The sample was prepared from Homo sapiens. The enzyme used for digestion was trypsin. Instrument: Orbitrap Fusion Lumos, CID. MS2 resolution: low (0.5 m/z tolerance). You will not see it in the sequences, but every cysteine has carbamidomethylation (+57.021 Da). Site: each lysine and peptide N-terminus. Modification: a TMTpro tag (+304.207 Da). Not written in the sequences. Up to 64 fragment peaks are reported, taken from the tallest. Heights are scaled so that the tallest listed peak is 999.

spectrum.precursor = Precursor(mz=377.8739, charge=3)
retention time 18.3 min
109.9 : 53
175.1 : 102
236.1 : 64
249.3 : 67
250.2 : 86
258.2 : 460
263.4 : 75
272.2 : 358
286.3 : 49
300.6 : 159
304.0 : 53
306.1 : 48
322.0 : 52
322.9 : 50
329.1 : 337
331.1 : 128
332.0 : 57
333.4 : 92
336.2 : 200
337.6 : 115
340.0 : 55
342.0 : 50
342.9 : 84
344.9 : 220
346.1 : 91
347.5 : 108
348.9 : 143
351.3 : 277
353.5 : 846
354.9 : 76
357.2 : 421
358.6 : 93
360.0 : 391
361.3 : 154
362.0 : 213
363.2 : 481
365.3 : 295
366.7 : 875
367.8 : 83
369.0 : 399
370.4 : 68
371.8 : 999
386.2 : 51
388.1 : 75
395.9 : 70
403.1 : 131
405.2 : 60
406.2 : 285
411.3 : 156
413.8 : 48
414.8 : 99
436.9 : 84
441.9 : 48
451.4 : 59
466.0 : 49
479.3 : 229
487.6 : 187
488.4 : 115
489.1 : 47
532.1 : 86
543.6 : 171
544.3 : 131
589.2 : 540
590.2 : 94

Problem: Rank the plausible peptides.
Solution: THGEVER
Confidence in the match: very strong
Other possibilities: -

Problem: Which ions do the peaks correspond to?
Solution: y1+ (175.1), y2+ (304.0), y3+ (403.1), y4+ (532.1), y5+ (589.2), b1+ (406.2), b2++ (272.2), b3++ (300.6), b4++ (365.3), b5++ (414.8), b6++ (479.3), parent-H2O+++ (371.8), Imm-H (109.9), y5+ iso1 (590.2)

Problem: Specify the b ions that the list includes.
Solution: b1, b2, b3, b4, b5 and b6.

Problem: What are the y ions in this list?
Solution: y1, y2, y3, y4 and y5.